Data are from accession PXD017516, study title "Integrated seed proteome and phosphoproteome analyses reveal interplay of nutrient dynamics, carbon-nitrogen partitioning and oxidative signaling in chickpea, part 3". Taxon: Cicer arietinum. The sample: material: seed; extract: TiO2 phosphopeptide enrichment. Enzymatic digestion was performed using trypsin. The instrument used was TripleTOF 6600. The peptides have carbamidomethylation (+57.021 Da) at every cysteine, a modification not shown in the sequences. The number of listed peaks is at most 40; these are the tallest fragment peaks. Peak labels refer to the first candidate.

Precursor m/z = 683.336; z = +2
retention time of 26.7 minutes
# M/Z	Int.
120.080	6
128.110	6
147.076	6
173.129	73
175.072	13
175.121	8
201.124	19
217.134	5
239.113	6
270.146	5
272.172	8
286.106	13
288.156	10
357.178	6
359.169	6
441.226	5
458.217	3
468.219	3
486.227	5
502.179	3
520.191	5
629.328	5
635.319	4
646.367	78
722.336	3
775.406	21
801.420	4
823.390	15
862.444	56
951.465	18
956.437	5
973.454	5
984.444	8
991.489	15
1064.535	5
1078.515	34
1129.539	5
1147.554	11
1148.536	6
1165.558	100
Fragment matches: 175.121 -> y1 +R | 646.367 -> y5 | 775.406 -> y6 +E | 862.444 -> y7 +S | 991.489 -> y8 +E | 1078.515 -> y9 +S | 1165.558 -> y10 +S | 201.124 -> b2 +SI | 288.156 -> b3 +S | 1147.554 -> y10-H2O | 1148.536 -> y10-NH3 | 270.146 -> b3-H2O | 357.178 -> b4-H2O | 486.227 -> b5-H2O | 173.129 -> a2 | 147.076 -> int(SS-CO) | 175.072 -> int(SS) | 120.080 -> Imm-F
Leading candidate: SISSESEPFNLR (99%)
Calculated monoisotopic mass: 1364.6572 Da
Share of listed intensity explained: 77%
Bond coverage: 7 of 11
Protein: Vicilin-like (LOC101510695, A0A1S2Y087)
Position in protein: 378-389
Order not shown by the fragments: S1-I2, P8-L11